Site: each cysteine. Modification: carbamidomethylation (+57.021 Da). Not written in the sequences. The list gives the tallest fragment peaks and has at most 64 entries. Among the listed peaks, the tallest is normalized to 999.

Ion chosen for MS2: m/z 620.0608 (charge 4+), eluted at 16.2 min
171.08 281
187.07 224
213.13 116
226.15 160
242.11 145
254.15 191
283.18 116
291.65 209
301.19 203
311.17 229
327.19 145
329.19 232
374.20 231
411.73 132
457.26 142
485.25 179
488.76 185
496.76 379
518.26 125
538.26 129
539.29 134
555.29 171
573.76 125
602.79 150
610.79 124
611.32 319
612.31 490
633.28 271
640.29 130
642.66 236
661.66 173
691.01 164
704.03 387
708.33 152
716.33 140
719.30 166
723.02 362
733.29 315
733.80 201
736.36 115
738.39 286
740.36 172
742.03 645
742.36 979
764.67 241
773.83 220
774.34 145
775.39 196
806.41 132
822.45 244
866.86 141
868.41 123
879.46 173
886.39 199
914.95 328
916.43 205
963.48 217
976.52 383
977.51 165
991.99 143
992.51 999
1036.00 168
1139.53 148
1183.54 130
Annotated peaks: 329.19: y3 +GPR, 555.29: y5 +P(+15.99)P(+15.99), 612.31: y6 +G, 822.45: y8 +PI, 411.73: y8^2, 976.52: y10 +PG, 488.76: y10^2, 914.95: y19^2, 963.48: y20^2 +P, 642.66: y20^3, 991.99: y21^2 +G, 661.66: y21^3, 723.02: y23^3 +PS, 742.03: y24^3 +G, 254.15: b3 +GPV, 311.17: b4 +G, 538.26: y5-NH3, 868.41: b20-NH3^2, 226.15: a3, 283.18: a4, 171.08: internal P(+15.99)G, 242.11: internal GPS, 742.36: y24^3 iso1
Likeliest peptide: GPVGPSGPP(+15.99)GKDGTSGHPGPIGP(+15.99)P(+15.99)GPR (20%); else GPVGPSGPPGKDGTSGHP(+15.99)GPIGP(+15.99)P(+15.99)GPR (10%)
Observed mass: 2476.214 Da

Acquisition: Sample origin: Homo sapiens. The sample: material: dermis (de-epithelialized skin); extract: 4 M guanidine hydrochloride (integral ECM fraction). Proteolysis: trypsin. The data come from Q Exactive.